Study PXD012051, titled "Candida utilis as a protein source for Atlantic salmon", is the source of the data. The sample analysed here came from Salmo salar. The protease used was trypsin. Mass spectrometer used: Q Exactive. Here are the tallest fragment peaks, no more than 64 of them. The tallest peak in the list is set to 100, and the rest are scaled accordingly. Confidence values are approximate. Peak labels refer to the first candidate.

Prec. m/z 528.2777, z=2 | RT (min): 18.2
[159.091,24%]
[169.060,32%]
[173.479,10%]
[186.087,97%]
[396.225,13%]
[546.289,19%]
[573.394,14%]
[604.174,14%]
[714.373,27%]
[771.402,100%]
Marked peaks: 169.060 is b2-NH3 | 186.087 is b2 | 546.289 is y5 | 714.373 is y7 | 771.402 is y8
Proposed peptide: GQVGPAAEQAK
Estimated confidence: high, 90%
Elemental formula: C44H74N14O16 | Calculated mass: 1054.5407 Da | Precursor mass error: +0.1 ppm | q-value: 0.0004 | Order not shown by the fragments: G1-Q2, P5-A6, A7-K11